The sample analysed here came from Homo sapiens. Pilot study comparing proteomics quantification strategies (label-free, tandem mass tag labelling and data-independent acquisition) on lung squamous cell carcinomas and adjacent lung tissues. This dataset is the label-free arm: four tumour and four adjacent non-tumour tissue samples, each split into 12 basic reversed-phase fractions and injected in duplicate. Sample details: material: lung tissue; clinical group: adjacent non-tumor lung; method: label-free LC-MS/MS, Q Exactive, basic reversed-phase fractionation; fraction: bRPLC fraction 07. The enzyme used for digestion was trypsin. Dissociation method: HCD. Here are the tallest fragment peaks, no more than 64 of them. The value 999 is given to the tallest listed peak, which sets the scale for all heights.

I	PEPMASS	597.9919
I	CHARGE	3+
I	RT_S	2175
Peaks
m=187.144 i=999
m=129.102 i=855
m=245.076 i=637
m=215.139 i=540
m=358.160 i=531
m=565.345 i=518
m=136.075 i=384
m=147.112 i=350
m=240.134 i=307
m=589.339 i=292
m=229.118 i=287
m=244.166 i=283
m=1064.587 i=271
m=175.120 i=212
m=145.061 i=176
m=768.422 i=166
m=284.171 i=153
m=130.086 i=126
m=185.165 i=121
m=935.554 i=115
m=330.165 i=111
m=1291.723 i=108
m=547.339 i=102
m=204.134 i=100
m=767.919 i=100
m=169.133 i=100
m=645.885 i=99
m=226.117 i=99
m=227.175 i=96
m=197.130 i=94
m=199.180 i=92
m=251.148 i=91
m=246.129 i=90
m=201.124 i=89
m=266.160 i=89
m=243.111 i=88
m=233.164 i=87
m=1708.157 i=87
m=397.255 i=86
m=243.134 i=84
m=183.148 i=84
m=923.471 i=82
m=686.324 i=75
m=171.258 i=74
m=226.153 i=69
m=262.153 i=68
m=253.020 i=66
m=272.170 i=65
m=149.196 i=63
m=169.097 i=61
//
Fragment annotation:
y1: 147.112
y2: 284.171
y3: 397.255
y5: 565.345
y8: 935.554
y9: 1064.587
y10++: 589.339
y11++: 645.885
y13++: 767.919
b1: 145.061
y1-H2O: 129.102
y1-NH3: 130.086
y2-H2O: 266.160
b2-H2O: 240.134
LDE internal: 358.160
y13++ isotope: 768.422
Possible sequences:
* (carb)-TLDEILENQKPALHK (very high)
Formula: C78H130N22O26
Intensity explained: 43%
From protein: Utrophin (UTRN, P46939)